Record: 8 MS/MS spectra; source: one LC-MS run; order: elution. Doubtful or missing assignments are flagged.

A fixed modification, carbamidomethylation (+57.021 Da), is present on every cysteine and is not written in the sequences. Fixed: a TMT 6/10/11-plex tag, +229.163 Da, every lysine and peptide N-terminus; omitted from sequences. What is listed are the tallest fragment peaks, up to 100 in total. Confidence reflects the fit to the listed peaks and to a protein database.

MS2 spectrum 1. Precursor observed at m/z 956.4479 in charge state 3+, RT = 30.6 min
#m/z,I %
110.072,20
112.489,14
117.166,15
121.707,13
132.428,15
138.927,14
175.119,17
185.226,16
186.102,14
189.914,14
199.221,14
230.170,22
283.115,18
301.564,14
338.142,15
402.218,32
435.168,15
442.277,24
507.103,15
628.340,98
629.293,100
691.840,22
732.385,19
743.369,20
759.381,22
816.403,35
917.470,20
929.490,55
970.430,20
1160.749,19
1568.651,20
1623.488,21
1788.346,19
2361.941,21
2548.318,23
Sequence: GDTGAQGLP[+15.9949]GPP[+15.9949]GEDGERGDDGEIGPR
Match probability: 35%
Competing matches: something unlisted (65%)
Fragment assignments:
* 175.119 = y1
* 230.170 = tag ion
* 402.218 = b2
* 442.277 = y4
* 628.340 = y6
* 629.293 = y12++
* 743.369 = y7
* 759.381 = b6
* 816.403 = b7
* 929.490 = b8

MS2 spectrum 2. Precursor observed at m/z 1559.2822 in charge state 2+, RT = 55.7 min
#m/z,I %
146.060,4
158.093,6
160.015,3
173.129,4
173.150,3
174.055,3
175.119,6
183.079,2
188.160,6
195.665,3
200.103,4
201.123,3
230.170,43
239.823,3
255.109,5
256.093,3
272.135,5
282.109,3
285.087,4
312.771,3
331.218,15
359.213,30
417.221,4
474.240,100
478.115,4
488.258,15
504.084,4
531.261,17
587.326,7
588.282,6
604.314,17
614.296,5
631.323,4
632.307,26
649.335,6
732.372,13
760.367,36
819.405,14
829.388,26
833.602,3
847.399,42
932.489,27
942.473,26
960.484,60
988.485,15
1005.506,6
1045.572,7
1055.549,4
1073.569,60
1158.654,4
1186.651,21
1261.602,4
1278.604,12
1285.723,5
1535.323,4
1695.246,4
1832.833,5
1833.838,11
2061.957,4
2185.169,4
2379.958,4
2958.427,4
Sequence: EDGTQSLIIVPASPSDSGEW[+31.9898]TVVAQNR
Match probability: 85%
Competing matches: something unlisted (15%)
Fragment assignments:
* 158.093 = y1-NH3
* 173.129 = internal SL-CO
* 175.119 = y1
* 200.103 = internal AQ
* 201.123 = internal SL
* 230.170 = tag ion
* 272.135 = y2-NH3
* 331.218 = a1
* 359.213 = b1
* 417.221 = y3
* 474.240 = b2
* 488.258 = y4
* 531.261 = b3
* 587.326 = y5
* 604.314 = a4
* 614.296 = b4-H2O
* 632.307 = b4
* 732.372 = a5
* 760.367 = b5
* 819.405 = a6
* 829.388 = b6-H2O
* 847.399 = b6
* 932.489 = a7
* 942.473 = b7-H2O
* 960.484 = b7
* 988.485 = y8-NH3
* 1005.506 = y8
* 1045.572 = a8
* 1055.549 = b8-H2O
* 1073.569 = b8
* 1158.654 = a9
* 1186.651 = b9
* 1278.604 = y11
* 1285.723 = b10
* 1832.833 = y17

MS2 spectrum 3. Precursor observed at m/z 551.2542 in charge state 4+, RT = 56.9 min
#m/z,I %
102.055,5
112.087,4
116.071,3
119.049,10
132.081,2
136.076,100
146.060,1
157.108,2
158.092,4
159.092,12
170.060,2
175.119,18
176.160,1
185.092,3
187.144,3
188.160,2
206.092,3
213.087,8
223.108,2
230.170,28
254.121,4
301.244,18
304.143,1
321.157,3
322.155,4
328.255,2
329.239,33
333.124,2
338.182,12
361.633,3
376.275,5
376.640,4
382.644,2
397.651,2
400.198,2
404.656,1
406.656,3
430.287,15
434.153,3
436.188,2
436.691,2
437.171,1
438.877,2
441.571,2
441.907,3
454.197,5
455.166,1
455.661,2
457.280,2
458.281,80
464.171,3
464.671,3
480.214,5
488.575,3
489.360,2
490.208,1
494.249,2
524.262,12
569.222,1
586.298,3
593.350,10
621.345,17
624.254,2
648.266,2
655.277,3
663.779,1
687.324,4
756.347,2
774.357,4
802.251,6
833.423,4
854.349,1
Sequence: VEYPDLTIDDSYWYR with a calcium ion in place of two protons (+37.947 Da) (unlocalised)
Match probability: 90%
Fragment assignments:
* 102.055 = immonium E
* 112.087 = immonium R-NH3
* 136.076 = immonium Y
* 157.108 = y1-H2O
* 158.092 = y1-NH3
* 159.092 = immonium W
* 175.119 = y1
* 185.092 = internal PD-CO
* 213.087 = internal PD
* 230.170 = tag ion
* 254.121 = y3-NH3++
* 301.244 = a1
* 321.157 = y2-NH3
* 329.239 = b1
* 338.182 = y2
* 430.287 = a2
* 455.166 = y6-H2O++
* 455.661 = y6-NH3++
* 458.281 = b2
* 464.171 = y6++
* 464.671 = y6++ isotope
* 524.262 = y3
* 569.222 = y8-H2O++
* 593.350 = a3
* 621.345 = b3
* 687.324 = y4
* 756.347 = y5-H2O
* 774.357 = y5
* 833.423 = b5

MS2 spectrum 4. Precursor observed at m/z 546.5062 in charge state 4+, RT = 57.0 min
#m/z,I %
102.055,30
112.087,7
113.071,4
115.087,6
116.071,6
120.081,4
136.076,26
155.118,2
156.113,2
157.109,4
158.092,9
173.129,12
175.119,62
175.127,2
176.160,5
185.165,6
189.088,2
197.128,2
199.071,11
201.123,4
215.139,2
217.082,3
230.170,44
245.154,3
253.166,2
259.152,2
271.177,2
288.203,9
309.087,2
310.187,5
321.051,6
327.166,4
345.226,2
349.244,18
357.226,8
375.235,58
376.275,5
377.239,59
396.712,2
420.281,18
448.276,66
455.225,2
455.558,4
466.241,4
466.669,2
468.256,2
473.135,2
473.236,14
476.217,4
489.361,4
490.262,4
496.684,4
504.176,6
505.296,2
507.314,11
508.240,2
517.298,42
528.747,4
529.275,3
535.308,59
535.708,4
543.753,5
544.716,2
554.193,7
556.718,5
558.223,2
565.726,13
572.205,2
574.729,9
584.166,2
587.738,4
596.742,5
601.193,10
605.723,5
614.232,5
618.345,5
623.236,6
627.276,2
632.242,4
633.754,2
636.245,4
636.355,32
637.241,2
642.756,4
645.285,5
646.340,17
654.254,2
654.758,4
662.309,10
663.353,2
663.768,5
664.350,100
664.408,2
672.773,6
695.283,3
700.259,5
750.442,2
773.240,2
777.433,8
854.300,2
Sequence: FASEIVDTVYEDGDSIR with a calcium ion in place of two protons (+37.947 Da) (unlocalised)
Match probability: 90%
Fragment assignments:
* 102.055 = immonium E
* 112.087 = immonium R-NH3
* 120.081 = immonium F
* 136.076 = immonium Y
* 157.109 = y1-H2O
* 158.092 = y1-NH3
* 173.129 = internal TV-CO
* 175.119 = y1
* 189.088 = internal SE-CO
* 199.071 = internal SE-H2O
* 201.123 = internal TV
* 217.082 = internal SE
* 230.170 = tag ion
* 271.177 = y2-NH3
* 288.203 = y2
* 349.244 = a1
* 357.226 = y3-H2O
* 375.235 = y3
* 377.239 = b1
* 420.281 = a2
* 448.276 = b2
* 473.236 = y4-NH3
* 490.262 = y4
* 496.684 = y8++
* 507.314 = a3
* 517.298 = b3-H2O
* 529.275 = y5-H2O
* 535.308 = b3
* 587.738 = y10-H2O++
* 596.742 = y10++
* 636.355 = a4
* 645.285 = y6-NH3
* 646.340 = b4-H2O
* 654.254 = y11++
* 662.309 = y6
* 664.350 = b4
* 695.283 = y12-NH3++
* 777.433 = b5

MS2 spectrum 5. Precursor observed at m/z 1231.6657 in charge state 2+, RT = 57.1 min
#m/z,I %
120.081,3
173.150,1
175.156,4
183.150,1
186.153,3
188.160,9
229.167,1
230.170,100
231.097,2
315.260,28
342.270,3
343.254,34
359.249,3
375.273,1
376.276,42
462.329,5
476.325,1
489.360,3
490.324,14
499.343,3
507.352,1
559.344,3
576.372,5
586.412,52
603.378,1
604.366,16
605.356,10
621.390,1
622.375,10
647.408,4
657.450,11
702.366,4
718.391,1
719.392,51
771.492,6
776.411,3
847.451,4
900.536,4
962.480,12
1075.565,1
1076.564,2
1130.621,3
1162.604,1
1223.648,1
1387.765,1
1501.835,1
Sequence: IFNN[+0.9840]GADLSGITEENAPLK
Match probability: 98%
Fragment assignments:
* 120.081 = immonium F
* 230.170 = tag ion
* 231.097 = internal TE
* 315.260 = a1
* 343.254 = b1
* 359.249 = y1-NH3
* 376.276 = y1
* 462.329 = a2
* 489.360 = y2
* 490.324 = b2
* 576.372 = a3
* 586.412 = y3
* 604.366 = b3
* 657.450 = y4
* 702.366 = b4-NH3
* 719.392 = b4
* 771.492 = y5
* 776.411 = b5
* 847.451 = b6
* 900.536 = y6
* 962.480 = b7
* 1075.565 = b8
* 1130.621 = y8
* 1162.604 = b9
* 1387.765 = y11

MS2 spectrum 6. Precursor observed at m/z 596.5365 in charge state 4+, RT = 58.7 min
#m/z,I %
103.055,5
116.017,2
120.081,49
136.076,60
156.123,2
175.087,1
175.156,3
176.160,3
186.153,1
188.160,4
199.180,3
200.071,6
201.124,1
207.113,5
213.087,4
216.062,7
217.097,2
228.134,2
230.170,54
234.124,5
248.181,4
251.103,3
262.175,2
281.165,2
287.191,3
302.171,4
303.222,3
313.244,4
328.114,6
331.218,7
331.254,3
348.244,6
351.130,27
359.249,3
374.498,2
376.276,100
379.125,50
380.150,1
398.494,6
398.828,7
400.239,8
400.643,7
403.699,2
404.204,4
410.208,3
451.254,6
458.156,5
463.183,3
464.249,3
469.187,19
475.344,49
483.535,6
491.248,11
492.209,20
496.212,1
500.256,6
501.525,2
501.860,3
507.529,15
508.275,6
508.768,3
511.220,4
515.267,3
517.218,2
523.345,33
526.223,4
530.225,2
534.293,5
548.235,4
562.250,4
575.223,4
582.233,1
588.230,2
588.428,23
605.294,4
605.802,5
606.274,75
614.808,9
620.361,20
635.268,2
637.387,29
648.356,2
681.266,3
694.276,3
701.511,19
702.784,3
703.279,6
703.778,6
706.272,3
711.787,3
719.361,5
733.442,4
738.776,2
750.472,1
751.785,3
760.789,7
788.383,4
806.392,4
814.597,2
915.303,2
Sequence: TCDISFSDPDDLLNFK and a calcium ion in place of two protons (+37.947 Da), position not fixed by the fragments
Match probability: 90%
Fragment assignments:
* 120.081 = immonium F
* 230.170 = tag ion
* 262.175 = y2++
* 303.222 = a1
* 328.114 = internal DPD
* 331.218 = b1
* 359.249 = y1-NH3
* 376.276 = y1
* 380.150 = internal D[+37.9469]LL
* 491.248 = b2
* 500.256 = y6-NH3++
* 508.768 = y6++
* 523.345 = y2
* 605.802 = y8-H2O++
* 606.274 = b3
* 614.808 = y8++
* 620.361 = y3-NH3
* 637.387 = y3
* 706.272 = internal PDD[+37.9469]LLN
* 719.361 = b4
* 733.442 = y4-NH3
* 750.472 = y4
* 788.383 = b5-H2O
* 806.392 = b5

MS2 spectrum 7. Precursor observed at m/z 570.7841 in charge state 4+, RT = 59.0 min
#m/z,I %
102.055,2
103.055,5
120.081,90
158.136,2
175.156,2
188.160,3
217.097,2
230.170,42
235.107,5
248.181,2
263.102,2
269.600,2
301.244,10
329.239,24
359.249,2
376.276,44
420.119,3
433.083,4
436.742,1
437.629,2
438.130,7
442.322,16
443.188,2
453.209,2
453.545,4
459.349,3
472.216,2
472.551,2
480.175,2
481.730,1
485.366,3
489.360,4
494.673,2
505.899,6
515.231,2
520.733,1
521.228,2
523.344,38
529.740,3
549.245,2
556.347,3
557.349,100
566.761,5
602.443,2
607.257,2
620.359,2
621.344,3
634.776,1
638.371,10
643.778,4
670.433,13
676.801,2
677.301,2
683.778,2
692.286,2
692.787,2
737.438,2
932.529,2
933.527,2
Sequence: VIDIFDTDGNGEVDFK and a calcium ion in place of two protons (+37.947 Da), position not fixed by the fragments
Match probability: 90%
Fragment assignments:
* 120.081 = immonium F
* 230.170 = tag ion
* 235.107 = internal FD-CO
* 263.102 = internal FD
* 301.244 = a1
* 329.239 = b1
* 359.249 = y1-NH3
* 376.276 = y1
* 438.130 = internal NGE[+37.9469]V
* 442.322 = b2
* 523.344 = y2
* 529.740 = y7-NH3++
* 557.349 = b3
* 566.761 = y8++
* 620.359 = y3-H2O
* 621.344 = y3-NH3
* 638.371 = y3
* 670.433 = b4
* 737.438 = y4
* 932.529 = b6
* 933.527 = b6 isotope

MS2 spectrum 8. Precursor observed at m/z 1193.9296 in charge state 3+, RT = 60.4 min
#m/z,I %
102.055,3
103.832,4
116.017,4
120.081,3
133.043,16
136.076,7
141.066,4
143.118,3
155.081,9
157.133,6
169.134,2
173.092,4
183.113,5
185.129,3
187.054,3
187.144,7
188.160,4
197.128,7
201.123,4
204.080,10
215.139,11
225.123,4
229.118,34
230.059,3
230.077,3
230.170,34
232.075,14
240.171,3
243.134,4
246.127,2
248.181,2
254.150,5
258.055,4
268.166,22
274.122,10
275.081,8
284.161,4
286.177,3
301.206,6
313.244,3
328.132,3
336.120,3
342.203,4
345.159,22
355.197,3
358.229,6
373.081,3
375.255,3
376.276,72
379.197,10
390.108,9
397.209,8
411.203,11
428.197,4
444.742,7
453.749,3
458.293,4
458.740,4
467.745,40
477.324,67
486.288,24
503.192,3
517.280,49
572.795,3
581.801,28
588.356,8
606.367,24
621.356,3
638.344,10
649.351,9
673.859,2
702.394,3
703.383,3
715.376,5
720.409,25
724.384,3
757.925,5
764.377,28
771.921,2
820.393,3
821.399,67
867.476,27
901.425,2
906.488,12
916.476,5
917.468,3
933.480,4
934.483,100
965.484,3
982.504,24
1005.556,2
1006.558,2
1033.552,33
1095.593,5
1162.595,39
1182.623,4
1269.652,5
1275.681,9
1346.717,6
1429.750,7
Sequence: GM[+15.9949]GVDIISGSLALGPIHEFHSDEFSETEK with an M+3 precursor
Match probability: 30%
Competing matches: something unlisted (70%)
Fragment assignments:
* 102.055 = immonium E
* 120.081 = immonium F
* 230.170 = tag ion
* 376.276 = y1
* 588.356 = y3-H2O
* 606.367 = y3
* 1162.595 = b10
* 1182.623 = b21++
* 1275.681 = b11
* 1346.717 = b12

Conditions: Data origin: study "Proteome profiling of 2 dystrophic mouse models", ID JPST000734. Organism of origin: Mus musculus. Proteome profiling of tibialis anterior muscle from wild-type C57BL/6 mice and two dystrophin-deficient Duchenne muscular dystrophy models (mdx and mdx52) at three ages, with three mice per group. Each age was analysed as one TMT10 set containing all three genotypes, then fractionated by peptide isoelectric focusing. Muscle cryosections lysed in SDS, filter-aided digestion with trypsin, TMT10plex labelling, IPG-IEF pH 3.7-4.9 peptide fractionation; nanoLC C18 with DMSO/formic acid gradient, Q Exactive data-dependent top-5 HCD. Experimental condition: strain: C57BL/6 background; material: tibialis anterior muscle; health: mixed: healthy and Duchenne muscular dystrophy models; time: 16 weeks of age; multiplexed genotypes: wild type, mdx, mdx52 (3 mice each); fraction: IEF fraction 01. Protein cleavage by trypsin. Precursors were fragmented using HCD; instrument: Q Exactive.